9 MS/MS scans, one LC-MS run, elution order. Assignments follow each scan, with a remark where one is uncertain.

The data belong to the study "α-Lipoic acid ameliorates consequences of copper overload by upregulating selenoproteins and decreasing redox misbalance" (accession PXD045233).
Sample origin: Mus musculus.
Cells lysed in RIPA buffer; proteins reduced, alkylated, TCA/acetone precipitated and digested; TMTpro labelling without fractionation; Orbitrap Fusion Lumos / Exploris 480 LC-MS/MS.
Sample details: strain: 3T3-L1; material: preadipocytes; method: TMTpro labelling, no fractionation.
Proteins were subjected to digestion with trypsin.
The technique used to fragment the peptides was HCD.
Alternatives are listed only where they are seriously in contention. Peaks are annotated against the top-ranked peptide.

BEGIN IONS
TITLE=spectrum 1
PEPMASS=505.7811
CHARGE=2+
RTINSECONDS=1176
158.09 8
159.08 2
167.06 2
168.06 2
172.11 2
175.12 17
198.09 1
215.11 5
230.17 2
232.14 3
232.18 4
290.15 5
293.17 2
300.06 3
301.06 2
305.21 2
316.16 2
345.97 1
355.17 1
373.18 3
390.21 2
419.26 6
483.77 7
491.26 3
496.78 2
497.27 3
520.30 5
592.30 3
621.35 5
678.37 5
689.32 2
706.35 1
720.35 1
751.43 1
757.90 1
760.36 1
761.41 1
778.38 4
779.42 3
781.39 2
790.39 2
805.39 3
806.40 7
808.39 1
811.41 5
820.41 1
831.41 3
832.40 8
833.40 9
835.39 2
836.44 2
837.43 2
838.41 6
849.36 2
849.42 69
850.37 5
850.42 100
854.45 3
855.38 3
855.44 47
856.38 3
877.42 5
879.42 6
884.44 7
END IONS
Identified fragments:
- y1, 175.12
- y2, 232.14
- y4, 390.21
- y5, 491.26
- y6, 592.30
- b1, 419.26
- b2, 520.30
- b3, 621.35
- b4, 678.37
- b5, 779.42
- b6, 836.44
- y1-NH3, 158.09
- y2-NH3, 215.11
- y3-NH3, 316.16
- y4-NH3, 373.18
- b5-H2O, 761.41
- a5, 751.43
- p-H2O(2+), 496.78
- p-NH3(2+), 497.27
- whole tag, 305.21
Sequence: (tmtpro)-NTTGTGR
ID confidence: fair
Close rivals: none in contention

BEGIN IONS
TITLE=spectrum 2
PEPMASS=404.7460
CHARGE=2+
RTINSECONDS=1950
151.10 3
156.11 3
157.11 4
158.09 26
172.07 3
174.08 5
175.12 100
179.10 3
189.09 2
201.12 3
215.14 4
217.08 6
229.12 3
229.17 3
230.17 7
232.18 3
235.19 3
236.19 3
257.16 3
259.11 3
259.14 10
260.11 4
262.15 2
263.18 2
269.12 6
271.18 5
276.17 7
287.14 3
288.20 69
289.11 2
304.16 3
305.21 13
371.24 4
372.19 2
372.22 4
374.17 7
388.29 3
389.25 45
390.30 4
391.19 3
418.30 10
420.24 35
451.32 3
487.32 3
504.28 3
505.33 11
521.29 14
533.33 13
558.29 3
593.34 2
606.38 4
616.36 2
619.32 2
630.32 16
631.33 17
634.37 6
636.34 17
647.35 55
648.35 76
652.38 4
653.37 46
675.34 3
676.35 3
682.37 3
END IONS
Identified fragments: none
Sequence: no peptide assigned

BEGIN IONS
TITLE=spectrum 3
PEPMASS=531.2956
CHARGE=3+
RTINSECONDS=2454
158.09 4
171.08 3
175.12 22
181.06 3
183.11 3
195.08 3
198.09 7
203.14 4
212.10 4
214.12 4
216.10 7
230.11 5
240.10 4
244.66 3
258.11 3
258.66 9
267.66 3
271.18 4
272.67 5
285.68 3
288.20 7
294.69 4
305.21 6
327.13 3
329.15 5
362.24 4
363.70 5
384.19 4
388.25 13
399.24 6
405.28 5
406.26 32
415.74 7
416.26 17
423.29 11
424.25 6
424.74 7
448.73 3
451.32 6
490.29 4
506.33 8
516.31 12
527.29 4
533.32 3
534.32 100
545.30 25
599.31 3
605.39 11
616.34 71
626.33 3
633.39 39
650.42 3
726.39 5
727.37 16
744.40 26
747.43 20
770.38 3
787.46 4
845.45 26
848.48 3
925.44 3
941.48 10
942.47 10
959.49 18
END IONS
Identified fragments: none
Sequence: not identified

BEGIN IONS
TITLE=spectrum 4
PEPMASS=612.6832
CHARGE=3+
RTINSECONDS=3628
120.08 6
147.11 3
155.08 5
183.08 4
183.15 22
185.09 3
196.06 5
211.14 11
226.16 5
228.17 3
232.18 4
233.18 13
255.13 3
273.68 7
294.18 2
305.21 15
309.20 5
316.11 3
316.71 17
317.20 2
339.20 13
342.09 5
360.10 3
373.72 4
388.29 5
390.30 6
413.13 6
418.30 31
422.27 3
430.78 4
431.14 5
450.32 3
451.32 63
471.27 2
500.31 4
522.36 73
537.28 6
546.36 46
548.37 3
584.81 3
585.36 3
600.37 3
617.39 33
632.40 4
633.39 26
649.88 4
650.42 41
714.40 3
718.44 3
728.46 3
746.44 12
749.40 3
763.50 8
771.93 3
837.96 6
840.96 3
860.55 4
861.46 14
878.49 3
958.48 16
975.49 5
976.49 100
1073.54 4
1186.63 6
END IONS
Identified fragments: none
Sequence: unassigned

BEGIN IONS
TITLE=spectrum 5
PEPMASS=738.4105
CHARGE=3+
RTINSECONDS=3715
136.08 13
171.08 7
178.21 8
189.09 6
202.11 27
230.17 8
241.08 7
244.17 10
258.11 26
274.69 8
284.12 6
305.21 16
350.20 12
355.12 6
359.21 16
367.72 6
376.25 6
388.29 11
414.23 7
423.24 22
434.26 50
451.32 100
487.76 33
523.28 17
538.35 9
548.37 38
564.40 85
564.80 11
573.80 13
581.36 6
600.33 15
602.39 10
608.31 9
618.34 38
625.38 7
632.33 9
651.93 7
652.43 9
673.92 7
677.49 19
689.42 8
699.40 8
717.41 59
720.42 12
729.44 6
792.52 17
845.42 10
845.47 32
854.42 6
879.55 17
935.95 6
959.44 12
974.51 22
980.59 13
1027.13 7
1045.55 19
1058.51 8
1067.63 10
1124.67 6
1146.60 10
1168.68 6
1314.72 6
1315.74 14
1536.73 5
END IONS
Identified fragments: none
Sequence: unknown

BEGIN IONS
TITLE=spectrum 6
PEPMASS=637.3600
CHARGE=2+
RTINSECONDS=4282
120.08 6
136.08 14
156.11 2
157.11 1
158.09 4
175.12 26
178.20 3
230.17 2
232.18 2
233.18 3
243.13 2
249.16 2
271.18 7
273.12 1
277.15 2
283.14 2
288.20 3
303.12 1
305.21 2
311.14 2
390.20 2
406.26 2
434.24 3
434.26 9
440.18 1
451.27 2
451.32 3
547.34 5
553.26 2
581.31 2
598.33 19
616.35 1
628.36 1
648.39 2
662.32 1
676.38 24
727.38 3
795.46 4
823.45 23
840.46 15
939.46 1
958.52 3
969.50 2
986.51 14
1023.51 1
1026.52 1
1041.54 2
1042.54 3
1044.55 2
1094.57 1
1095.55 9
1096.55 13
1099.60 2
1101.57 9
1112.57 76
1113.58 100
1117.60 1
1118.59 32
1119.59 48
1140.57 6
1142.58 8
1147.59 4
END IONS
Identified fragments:
- y1, 175.12
- y2, 288.20
- y3, 451.27
- y4, 598.33
- y5, 727.38
- y6, 840.46
- b1, 434.26
- b2, 547.34
- b3, 676.38
- b4, 823.45
- b5, 986.51
- b6, 1099.60
- y1-H2O, 157.11
- y1-NH3, 158.09
- y2-NH3, 271.18
- y3-NH3, 434.24
- y4-NH3, 581.31
- a1, 406.26
- a3, 648.39
- a4, 795.46
- a5, 958.52
- p-H2O(2+), 628.36
- int. LEF, 390.20
- int. EFY, 440.18
- int. LEFY, 553.26
- immonium F, 120.08
- immonium Y, 136.08
- whole tag, 305.21
Sequence: (tmtpro)-ELEFYLR
ID confidence: good
Close rivals: none in contention
Precursor error: +1.2 ppm
Matched intensity: 36%
Cleavages seen: 6 of 6
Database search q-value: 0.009
Protein's organism: Mus musculus

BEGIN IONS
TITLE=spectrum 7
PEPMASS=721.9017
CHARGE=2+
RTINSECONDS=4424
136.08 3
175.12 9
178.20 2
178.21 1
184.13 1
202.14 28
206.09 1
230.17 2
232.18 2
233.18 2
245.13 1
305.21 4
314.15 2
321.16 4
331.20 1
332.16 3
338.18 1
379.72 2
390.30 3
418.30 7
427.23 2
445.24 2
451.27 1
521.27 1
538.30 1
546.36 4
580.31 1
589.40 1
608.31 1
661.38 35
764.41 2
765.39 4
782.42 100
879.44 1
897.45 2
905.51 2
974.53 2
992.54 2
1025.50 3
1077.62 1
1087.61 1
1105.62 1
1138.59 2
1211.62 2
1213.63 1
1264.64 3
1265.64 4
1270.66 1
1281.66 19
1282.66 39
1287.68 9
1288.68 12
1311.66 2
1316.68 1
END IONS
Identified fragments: none
Sequence: no confident match

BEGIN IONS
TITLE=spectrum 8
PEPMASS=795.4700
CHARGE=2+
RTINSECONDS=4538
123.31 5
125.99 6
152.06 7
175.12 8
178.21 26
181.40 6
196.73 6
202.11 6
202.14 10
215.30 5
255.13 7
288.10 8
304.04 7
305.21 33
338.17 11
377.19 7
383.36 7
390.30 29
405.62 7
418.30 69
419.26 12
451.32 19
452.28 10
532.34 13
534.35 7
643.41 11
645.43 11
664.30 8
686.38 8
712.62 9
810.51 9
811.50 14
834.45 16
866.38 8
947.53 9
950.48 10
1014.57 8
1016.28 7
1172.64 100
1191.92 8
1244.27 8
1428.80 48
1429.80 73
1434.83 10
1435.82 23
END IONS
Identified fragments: none
Sequence: unassigned

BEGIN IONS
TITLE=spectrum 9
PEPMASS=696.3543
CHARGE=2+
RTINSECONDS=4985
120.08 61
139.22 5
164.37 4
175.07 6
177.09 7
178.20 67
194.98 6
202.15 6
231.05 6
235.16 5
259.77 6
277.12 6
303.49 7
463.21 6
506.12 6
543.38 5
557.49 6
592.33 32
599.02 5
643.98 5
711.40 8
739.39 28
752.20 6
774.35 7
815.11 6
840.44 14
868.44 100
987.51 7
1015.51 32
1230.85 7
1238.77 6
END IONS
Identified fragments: none
Sequence: not identified